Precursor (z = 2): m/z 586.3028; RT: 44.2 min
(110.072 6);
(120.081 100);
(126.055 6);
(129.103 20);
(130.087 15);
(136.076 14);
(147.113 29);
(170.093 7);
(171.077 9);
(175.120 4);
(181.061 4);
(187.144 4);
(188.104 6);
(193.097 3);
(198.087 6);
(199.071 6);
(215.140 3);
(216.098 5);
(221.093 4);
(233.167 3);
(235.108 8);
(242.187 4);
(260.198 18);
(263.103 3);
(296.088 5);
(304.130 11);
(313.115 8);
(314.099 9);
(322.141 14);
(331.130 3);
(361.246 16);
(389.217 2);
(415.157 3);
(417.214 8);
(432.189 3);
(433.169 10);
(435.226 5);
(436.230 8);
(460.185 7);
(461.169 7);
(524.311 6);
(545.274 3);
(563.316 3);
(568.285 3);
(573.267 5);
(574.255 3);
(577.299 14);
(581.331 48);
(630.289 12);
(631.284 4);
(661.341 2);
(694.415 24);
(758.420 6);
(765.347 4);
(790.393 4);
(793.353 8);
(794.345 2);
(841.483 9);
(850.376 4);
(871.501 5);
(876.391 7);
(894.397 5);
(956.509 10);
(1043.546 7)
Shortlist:
1) QSDFLGYTLK 0.99
Modifications: none; Elemental formula: C54H82N12O17; Calculated monoisotopic mass: 1170.5921 Da; Precursor error: -0.9 ppm; Bonds covered: 9 of 9; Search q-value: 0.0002; Stretches of unproven order: none
Annotation: y1 +K 147.113, y2 +L 260.198, y3 +T 361.246, y4 +Y 524.311, y5 +G 581.331, y6 +L 694.415, y7 +F 841.483, y8 +D 956.509, y9 +S 1043.546, b2 +QS 216.098, b3 +D 331.130, y1-18 129.103, y1-17 130.087, y2-18 242.187, y5-18 563.316, b2-18 198.087, b2-17 199.071, b3-18 313.115, b3-17 314.099, b4-18 460.185, b4-17 461.169, b5-18 573.267, b5-17 574.255, b6-18 630.289, b7-18 793.353, b7-17 794.345, b8-18 894.397, a2 188.104, precursor-18^2 577.299, internal TL-28 187.144, internal GY-28 193.097, internal TL 215.140, internal GY 221.093, internal DF-28 235.108, internal DF 263.103, internal GYT-18 304.130, internal GYT 322.141, internal LGYT 435.226, imm. F 120.081, imm. Y 136.076

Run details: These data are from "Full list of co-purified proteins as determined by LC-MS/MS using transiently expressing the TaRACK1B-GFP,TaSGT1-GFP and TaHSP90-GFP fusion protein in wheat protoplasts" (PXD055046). Derived from Triticum aestivum. Conditions of this sample: material: protoplasts; genotype: transient expression of TaSGT1-GFP; treatment: bait TaSGT1-GFP; time: 16 h after transfection; extract: immunoprecipitation eluate. Enzyme used for proteolysis: trypsin. The experiment used HCD for fragmentation.